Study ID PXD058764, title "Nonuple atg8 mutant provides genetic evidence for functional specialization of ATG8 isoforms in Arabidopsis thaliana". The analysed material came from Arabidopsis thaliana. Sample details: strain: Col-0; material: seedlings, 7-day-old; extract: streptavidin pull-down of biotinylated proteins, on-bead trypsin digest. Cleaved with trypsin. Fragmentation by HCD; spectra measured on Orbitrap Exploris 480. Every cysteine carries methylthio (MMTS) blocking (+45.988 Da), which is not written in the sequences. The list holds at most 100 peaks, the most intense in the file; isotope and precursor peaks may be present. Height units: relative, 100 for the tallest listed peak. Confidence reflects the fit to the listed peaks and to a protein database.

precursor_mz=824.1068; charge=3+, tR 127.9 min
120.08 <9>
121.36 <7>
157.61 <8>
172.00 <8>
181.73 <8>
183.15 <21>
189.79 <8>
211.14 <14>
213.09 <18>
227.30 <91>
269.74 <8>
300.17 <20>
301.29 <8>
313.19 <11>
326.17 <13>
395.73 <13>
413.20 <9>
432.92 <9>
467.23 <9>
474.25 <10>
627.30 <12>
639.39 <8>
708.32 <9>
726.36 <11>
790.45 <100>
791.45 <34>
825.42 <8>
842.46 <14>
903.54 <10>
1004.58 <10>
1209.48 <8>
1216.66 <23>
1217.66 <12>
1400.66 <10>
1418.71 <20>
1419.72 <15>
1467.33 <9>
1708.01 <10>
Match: LWVMNVVPIDSPDTLPIIYER (0.90)
Modifications: none
Elemental formula: C115H180N26O32S
Mass error: +0.3 ppm
Share of listed intensity explained: 62%
Backbone bonds with an ion: 8 of 20
Observed mass: 2469.299 Da
Residues whose order the peaks leave open: L1-W2, V3-V7, P8-I9, D10-S11, P12-D13, P16-I18, Y19-R21
Ions assigned: int. PI-CO = 183.15, int. PI = 211.14, int. PD = 213.09, b2 = 300.17, int. NVV = 313.19, int. PID = 326.17, y6(2+) = 395.73, int. PIDS = 413.20, y3 = 467.23, b5-NH3 = 627.30, b6-NH3 = 726.36, y6 = 790.45, y6 13C = 791.45, b7 = 842.46, y7 = 903.54, y8 = 1004.58, y10 = 1216.66, y10 13C = 1217.66, y12 = 1418.71, y12 13C = 1419.72